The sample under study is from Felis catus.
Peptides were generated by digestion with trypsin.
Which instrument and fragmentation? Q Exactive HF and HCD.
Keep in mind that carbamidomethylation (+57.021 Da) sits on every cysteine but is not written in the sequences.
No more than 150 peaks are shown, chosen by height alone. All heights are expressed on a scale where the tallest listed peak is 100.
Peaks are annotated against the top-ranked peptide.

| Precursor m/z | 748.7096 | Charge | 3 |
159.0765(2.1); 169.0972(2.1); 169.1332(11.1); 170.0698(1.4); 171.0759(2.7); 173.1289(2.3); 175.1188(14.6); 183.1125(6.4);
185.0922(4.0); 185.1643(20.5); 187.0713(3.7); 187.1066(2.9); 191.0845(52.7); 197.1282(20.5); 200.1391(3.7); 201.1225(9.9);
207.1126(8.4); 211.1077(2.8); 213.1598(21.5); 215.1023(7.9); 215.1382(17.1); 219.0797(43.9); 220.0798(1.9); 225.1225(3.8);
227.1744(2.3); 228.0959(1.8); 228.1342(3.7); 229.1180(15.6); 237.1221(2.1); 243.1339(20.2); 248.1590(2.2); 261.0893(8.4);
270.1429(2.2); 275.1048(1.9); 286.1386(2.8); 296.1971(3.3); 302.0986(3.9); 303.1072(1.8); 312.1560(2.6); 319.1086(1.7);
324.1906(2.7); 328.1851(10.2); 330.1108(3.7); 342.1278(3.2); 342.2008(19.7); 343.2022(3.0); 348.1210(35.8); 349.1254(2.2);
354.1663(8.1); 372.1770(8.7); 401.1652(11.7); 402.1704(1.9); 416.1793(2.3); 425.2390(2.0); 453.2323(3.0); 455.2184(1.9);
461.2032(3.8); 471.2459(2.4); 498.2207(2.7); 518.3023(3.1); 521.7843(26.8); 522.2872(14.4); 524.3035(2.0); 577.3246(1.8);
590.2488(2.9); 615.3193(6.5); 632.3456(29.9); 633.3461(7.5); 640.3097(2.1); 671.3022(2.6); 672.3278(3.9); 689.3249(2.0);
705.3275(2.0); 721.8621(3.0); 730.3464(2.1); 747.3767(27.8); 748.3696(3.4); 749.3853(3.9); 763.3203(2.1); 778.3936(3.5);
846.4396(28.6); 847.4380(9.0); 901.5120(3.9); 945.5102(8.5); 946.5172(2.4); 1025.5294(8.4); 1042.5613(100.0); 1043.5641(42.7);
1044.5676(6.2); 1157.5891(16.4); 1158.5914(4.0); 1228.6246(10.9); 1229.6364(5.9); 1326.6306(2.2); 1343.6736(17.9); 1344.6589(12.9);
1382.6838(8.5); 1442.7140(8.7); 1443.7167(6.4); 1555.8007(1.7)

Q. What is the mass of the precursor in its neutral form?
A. 2243.107 Da, calculated as (m/z − 1.00728) × 3.

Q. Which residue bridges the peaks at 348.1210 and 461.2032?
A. Gap 113.0822: leucine or isoleucine (L/I), residue mass 113.0841.

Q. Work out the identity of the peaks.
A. 175.1188 = y1, 518.3023 = y4, 632.3456 = y5, 846.4396 = y7, 945.5102 = y8, 1042.5613 = y9, 521.7843 = y9 2+, 1157.5891 = y10, 1228.6246 = y11, 672.3278 = y12 2+, 1442.7140 = y13, 721.8621 = y13 2+, 1555.8007 = y14, 219.0797 = b2, 348.1210 = b3, 461.2032 = b4, 590.2488 = b5, 615.3193 = y5-NH3, 730.3464 = y6-NH3, 1025.5294 = y9-NH3, 1326.6306 = y12-NH3, 330.1108 = b3-H2O, 671.3022 = b6-H2O, 191.0845 = a2, 159.0765 = internal DA-CO, 169.1332 = internal PV-CO, 185.1643 = internal VL-CO, 187.0713 = internal DA, 187.1066 = internal VD-CO, 197.1282 = internal PV, 201.1225 = internal EV-CO, 211.1077 = internal EV-H2O, 213.1598 = internal VL, 215.1023 = internal VD, 215.1382 = internal EI-CO, 225.1225 = internal EI-H2O, 229.1180 = internal EV, 243.1339 = internal EI, 261.0893 = internal ME, 286.1386 = internal VDA, 296.1971 = internal PVV, 302.0986 = internal DAD, 312.1560 = internal DPV, 324.1906 = internal IEV-H2O, 328.1851 = internal LVD, 342.2008 = internal IEV, 354.1663 = internal EIE-H2O, 372.1770 = internal EIE, 401.1652 = internal VDAD, 416.1793 = internal VDNS, 471.2459 = internal EIEV, 343.2022 = internal IEV M+1, 349.1254 = b3 M+1, 402.1704 = internal VDAD M+1, 522.2872 = y9 2+ M+1, 633.3461 = y5 M+1, 847.4380 = y7 M+1, 946.5172 = y8 M+1, 1043.5641 = y9 M+1, 1044.5676 = y9 M+2, 1158.5914 = y10 M+1, 1229.6364 = y11 M+1, 1443.7167 = y13 M+1

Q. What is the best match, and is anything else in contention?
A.
- SMEIEVLVDADPVVDNSQKR | secure, 99%

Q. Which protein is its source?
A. HotDog ACOT-type domain-containing protein (ACOT7, A0ABI8AFG7), residues 342 to 361.